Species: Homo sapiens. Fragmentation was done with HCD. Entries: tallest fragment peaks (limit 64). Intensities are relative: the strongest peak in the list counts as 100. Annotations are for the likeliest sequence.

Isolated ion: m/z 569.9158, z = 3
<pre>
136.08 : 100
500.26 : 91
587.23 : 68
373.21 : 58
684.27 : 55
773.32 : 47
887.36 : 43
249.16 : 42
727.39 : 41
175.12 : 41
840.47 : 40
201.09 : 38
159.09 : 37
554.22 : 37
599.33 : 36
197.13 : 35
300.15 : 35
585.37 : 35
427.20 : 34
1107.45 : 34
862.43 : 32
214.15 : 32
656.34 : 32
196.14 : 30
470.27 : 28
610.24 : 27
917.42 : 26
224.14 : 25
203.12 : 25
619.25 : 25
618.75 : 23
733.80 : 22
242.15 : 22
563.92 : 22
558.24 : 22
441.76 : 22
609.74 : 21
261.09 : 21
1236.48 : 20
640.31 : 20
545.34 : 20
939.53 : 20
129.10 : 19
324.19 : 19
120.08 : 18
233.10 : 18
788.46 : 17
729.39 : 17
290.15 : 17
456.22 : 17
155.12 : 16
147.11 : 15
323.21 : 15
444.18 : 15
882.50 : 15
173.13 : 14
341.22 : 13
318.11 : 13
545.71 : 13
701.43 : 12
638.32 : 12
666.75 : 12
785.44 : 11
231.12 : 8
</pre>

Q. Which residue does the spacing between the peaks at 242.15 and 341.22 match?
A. The residue mass of valine (V) is 99.07, which matches the gap of 99.07.

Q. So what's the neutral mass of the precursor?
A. 1706.726 Da, from (m/z − 1.00728) × 3.

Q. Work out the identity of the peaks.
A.
175.12 y(1)
290.15 y(2)
427.20 y(3)
587.23 y(4)
773.32 y(5)
887.36 y(6)
444.18 y(6)++
1107.45 y(8)
554.22 y(8)++
1236.48 y(9)
618.75 y(9)++
684.27 y(10)++
733.80 y(11)++
242.15 b(2)
341.22 b(3)
545.71 y(8)-NH3++
609.74 y(9)-H2O++
610.24 y(9)-NH3++
224.14 b(2)-H2O
323.21 b(3)-H2O
324.19 b(3)-NH3
640.31 b(6)-H2O
917.42 b(8)-H2O
214.15 a(2)
563.92 p-H2O+++
203.12 internal-VM-CO
231.12 internal-VM
233.10 internal-ME-CO
261.09 internal-ME
318.11 internal-MEG
136.08 Y immonium
159.09 W immonium
619.25 y(9)++ 13C

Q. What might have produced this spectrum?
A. QLVMEGYNWC(+57.02)HDR 99%